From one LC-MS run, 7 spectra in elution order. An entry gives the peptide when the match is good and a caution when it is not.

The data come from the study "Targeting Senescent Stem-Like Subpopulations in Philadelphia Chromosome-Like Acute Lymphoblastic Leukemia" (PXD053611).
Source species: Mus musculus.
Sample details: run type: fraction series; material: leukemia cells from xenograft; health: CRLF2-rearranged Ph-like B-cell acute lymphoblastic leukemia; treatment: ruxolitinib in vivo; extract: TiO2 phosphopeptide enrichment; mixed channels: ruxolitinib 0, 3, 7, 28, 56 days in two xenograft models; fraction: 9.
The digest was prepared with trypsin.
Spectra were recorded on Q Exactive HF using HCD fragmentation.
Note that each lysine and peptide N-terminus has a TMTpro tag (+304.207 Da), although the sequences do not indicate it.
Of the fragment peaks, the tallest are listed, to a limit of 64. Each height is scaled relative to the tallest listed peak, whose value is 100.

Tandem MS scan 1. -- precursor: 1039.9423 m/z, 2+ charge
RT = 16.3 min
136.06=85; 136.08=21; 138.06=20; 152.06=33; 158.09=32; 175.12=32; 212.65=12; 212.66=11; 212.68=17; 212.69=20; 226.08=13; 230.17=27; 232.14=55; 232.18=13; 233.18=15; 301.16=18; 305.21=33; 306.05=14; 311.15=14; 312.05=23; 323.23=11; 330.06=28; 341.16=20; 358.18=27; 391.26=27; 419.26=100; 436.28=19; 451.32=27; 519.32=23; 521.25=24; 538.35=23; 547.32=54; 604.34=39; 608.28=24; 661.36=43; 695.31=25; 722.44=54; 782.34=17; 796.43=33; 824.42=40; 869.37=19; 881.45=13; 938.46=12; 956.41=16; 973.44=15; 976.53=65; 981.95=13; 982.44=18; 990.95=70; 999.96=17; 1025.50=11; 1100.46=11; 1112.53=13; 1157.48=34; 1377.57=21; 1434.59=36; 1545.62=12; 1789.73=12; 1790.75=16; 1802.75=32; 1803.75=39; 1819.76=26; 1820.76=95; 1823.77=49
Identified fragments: immonium Y = 136.08; y1-NH3 = 158.09; y1 = 175.12; y2 = 232.14; y3-H3PO4 = 301.16; whole tag = 305.21; y4-H3PO4 = 358.18; a1 = 391.26; b1 = 419.26; a2 = 519.32; y5-H3PO4 = 521.25; b2 = 547.32; b3 = 604.34; y6-H3PO4 = 608.28; b4 = 661.36; y7-H3PO4 = 695.31; y8-H3PO4 = 782.34; a5 = 796.43; b5 = 824.42; y9-H3PO4 = 869.37; b6 = 881.45; b7 = 938.46; y10-H3PO4 = 956.41; parent-H3PO4^2+ = 990.95; b8 = 1025.50; y12-H3PO4 = 1100.46; b9 = 1112.53; y13-H3PO4 = 1157.48; y15-H3PO4 = 1377.57; y16-H3PO4 = 1434.59
Candidate: NQGGYGGSSSSSSYGS[Phospho]GR
Confidence: very high

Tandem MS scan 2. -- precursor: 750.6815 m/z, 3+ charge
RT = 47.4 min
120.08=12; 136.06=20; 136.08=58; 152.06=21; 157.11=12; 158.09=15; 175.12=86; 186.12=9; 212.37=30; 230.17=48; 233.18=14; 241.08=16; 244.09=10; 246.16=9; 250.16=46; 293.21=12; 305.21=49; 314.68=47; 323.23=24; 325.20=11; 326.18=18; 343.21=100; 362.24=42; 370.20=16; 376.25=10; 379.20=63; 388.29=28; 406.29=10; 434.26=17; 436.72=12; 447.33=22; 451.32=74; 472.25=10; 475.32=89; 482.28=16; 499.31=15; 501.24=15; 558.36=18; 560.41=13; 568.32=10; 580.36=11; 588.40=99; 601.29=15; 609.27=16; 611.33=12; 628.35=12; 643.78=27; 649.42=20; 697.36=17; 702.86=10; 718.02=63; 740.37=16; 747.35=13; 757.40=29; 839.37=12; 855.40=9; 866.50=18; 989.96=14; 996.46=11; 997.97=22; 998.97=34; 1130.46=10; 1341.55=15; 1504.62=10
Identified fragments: immonium Y = 136.08; y1-H2O = 157.11; y1-NH3 = 158.09; y1 = 175.12; y2 = 246.16; y4^2+ = 250.16; whole tag = 305.21; y5^2+ = 314.68; y3-H2O = 325.20; y3-NH3 = 326.18; y3 = 343.21; b1 = 362.24; y6-H2O^2+ = 370.20; y6^2+ = 379.20; y7^2+ = 436.72; a2 = 447.33; b2 = 475.32; y4-NH3 = 482.28; y4 = 499.31; y8^2+ = 501.24; a3 = 560.41; b3 = 588.40; y10^2+ = 609.27; y5-NH3 = 611.33; y5 = 628.35; y11-H3PO4^2+ = 643.78; parent-H3PO4^3+ = 718.02; y6-NH3 = 740.37; y6 = 757.40; y14-H3PO4^2+ = 839.37; y7-NH3 = 855.40; b5 = 866.50
Candidate: GLLYDS[Phospho]SEEDEERPAR
Confidence: high

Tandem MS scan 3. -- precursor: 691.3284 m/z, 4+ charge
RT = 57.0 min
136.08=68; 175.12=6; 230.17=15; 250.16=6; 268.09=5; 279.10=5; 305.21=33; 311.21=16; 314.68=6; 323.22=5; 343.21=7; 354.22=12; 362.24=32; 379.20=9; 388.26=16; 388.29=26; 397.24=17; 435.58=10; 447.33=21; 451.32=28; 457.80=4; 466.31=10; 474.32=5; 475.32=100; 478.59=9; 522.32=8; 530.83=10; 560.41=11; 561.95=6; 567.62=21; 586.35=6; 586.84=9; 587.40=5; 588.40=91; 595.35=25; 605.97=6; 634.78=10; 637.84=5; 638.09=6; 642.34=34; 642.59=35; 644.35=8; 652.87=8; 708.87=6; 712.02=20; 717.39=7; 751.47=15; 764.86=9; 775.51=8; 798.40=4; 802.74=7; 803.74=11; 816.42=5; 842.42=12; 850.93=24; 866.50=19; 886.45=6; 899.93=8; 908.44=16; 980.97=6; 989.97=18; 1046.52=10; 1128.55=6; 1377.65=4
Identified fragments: immonium Y = 136.08; int(YD) = 279.10; whole tag = 305.21; y5^3+ = 311.21; y6^3+ = 354.22; b1 = 362.24; y4^2+ = 388.26; y7^3+ = 397.24; y8^3+ = 435.58; a2 = 447.33; y1 = 451.32; y5-NH3^2+ = 457.80; y5^2+ = 466.31; b2 = 475.32; y9^3+ = 478.59; y6-NH3^2+ = 522.32; y6^2+ = 530.83; a3 = 560.41; y7-H2O^2+ = 586.35; y7-NH3^2+ = 586.84; b3 = 588.40; y7^2+ = 595.35; y8-NH3^2+ = 644.35; y8^2+ = 652.87; y9-NH3^2+ = 708.87; y9^2+ = 717.39; b4 = 751.47; y4 = 775.51; y11-H3PO4^2+ = 816.42; b5 = 866.50
Candidate: GLLYDS[Phospho]S[Phospho]EEDEERPARK
Confidence: very high

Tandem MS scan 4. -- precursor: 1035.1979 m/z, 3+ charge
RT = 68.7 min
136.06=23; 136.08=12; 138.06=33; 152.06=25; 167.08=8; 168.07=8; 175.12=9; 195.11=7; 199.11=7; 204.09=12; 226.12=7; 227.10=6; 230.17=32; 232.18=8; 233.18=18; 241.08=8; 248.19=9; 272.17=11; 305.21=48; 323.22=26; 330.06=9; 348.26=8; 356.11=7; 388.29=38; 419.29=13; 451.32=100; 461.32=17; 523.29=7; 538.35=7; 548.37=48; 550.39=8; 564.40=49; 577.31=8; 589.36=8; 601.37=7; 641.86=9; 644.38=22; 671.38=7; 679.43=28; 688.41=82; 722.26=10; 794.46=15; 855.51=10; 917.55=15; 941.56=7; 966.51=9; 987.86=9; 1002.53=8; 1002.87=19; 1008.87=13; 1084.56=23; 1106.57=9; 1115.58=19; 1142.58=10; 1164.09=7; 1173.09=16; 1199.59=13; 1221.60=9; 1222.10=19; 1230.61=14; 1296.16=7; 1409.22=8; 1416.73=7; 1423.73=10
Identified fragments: immonium Y = 136.08; whole tag = 305.21; y1 = 451.32; b1 = 461.32; y2 = 564.40; int(PRPPE) = 577.31; b3-H2O = 601.37; b9^2+ = 641.86; y3 = 679.43; b4-H2O = 688.41; y4 = 794.46; b6-H2O = 941.56; y6 = 966.51; parent-H3PO4^3+ = 1002.53; parent-H3PO4^3+ iso1 = 1002.87; b19-H3PO4^2+ = 1106.57; b20-H3PO4^2+ = 1164.09; y19^2+ = 1199.59; b21-H3PO4^2+ = 1221.60; b21-H3PO4^2+ iso1 = 1222.10
Candidate: RGTSPRPPEGGLGYS[Phospho]QLGDDDLK
Confidence: moderate
Competing matches: RGTS[Phospho]PRPPEGGLGYSQLGDDDLK (very low)
These differ only in where the modification sits.

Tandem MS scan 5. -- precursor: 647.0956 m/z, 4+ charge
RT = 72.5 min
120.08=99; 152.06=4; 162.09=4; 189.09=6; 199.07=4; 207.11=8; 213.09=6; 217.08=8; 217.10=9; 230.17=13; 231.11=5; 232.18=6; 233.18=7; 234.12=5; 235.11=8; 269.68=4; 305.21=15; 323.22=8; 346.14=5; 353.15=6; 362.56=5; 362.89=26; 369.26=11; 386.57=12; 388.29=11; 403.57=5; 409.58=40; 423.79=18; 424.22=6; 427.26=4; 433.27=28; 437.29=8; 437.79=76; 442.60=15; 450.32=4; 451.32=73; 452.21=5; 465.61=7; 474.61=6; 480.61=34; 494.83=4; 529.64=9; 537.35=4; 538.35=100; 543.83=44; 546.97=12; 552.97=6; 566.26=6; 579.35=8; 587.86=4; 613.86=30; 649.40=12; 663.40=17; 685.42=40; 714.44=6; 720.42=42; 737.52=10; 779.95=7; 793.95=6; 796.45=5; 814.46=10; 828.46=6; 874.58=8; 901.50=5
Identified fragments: immonium F = 120.08; int(SE-CO) = 189.09; int(SE-H2O) = 199.07; int(FS-CO) = 207.11; int(PD) = 213.09; int(SE) = 217.08; int(FS-H2O) = 217.10; int(FS) = 235.11; y2^2+ = 269.68; whole tag = 305.21; b4^3+ = 362.89; b1^2+ = 369.26; b5^3+ = 386.57; b2^2+ = 437.79; y1 = 451.32; y2 = 538.35; b4^2+ = 543.83; b5^2+ = 579.35; b6-H3PO4^2+ = 613.86; b7-H3PO4^2+ = 663.40; y3 = 685.42; b8-H3PO4^2+ = 720.42; b1 = 737.52; b9-H3PO4^2+ = 793.95; y4-H2O = 796.45; y4 = 814.46; b2 = 874.58; y5 = 901.50
Candidate: KHPDAS[Phospho]VNFSEFSK
Confidence: very high

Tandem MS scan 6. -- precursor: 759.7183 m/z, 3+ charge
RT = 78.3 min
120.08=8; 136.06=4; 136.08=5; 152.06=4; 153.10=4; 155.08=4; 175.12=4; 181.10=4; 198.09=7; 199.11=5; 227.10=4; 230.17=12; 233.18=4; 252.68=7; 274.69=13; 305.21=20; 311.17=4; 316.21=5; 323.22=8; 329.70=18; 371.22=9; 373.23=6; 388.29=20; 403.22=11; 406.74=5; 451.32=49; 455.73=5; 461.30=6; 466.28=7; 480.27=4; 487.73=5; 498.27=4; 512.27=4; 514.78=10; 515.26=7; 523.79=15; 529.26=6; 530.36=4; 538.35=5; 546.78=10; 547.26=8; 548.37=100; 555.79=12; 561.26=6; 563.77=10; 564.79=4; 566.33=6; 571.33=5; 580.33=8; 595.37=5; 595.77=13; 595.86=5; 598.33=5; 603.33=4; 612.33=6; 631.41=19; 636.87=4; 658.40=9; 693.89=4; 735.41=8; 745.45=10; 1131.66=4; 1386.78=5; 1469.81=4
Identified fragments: immonium F = 120.08; y2^2+ = 274.69; whole tag = 305.21; y3-H3PO4^2+ = 316.21; b3-H3PO4^2+ = 329.70; y4-H3PO4^2+ = 373.23; b4-H3PO4^2+ = 403.22; y1 = 451.32; b5^2+ = 487.73; b6-H3PO4^2+ = 512.27; y2-H2O = 530.36; y2 = 548.37; b7-H3PO4^2+ = 555.79; b6^2+ = 561.26; b7-H2O^2+ = 595.77; b8-H3PO4^2+ = 612.33; y3-H3PO4 = 631.41; b3-H3PO4 = 658.40; y4-H3PO4 = 745.45
Candidate: RQS[Phospho]M[Oxidation]AFSILNT[Phospho]PK
Confidence: very high

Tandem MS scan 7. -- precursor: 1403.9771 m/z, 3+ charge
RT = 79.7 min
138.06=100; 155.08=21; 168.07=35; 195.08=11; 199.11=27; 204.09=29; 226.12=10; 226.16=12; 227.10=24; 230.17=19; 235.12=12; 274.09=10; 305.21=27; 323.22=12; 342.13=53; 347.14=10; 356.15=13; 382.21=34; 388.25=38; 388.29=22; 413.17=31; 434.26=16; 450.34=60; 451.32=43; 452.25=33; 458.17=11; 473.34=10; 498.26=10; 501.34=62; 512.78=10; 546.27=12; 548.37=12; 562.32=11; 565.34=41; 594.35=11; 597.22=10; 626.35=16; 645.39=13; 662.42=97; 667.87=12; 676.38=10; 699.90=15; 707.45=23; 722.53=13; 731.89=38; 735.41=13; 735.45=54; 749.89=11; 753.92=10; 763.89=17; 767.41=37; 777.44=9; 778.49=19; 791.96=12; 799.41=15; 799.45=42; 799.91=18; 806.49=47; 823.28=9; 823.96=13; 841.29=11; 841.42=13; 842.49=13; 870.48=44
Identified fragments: whole tag = 305.21; y1 = 451.32; b1 = 452.25; b2-CH4SO = 501.34; b7^2+ = 512.78; b8^2+ = 562.32; b2 = 565.34; b9^2+ = 626.35; y3-H2O = 645.39; b4-CH4SO = 735.45; b11^2+ = 763.89; b12^2+ = 799.41; b4 = 799.45; b12^2+ iso1 = 799.91; b5-CH4SO = 806.49; a5 = 842.49; b5 = 870.48
Candidate: M[Oxidation]LPHAPGVQM[Oxidation]QAIPEDAIPEES[Phospho]GDEDEEDPDK
Confidence: high